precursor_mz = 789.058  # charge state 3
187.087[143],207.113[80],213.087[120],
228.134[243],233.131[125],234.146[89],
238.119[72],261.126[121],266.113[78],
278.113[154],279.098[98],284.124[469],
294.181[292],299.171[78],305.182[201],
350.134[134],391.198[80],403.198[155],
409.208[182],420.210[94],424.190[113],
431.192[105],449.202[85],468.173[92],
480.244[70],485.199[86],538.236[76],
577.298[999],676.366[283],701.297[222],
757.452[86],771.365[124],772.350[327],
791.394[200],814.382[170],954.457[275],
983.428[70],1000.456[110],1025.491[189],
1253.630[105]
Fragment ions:
- y2, 294.181
- y3, 409.208
- y4, 480.244
- y5, 577.298
- y6, 676.366
- y7, 791.394
- y8, 954.457
- y9, 1025.491
- b2, 261.126
- b3, 424.190
- b4, 538.236
- b5, 701.297
- b6, 814.382
- b7, 1000.456
- y3-H2O, 391.198
- b7-NH3, 983.428
- a2, 233.131
- int(IGG), 228.134
- int(YN), 278.113
- int(YD), 279.098
- int(PAD), 284.124
- int(GGLA), 299.171
- int(AYD), 350.134
- int(PADF), 431.192
- int(AYDV), 449.202
Assignment: M[Oxidation]LYNYIWIGGLAYDVPADFK, probability 99%
Mods: oxidation on M1
Molecular formula: C114H161N23O30S
Calculated mass: 2364.1500 Da
Cleavages seen: 14 of 19
Taxon: Chlorobaculum tepidum
Observed mass: 2364.152 Da
Residues the ladder does not order: M1-L2, I8-L11, F19-K20

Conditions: Source organism: Chlorobaculum tepidum TLS. Sample details: material: whole cell lysate; time: 40 hours post incubation. Digestion: trypsin. Ion dissociation was performed by HCD.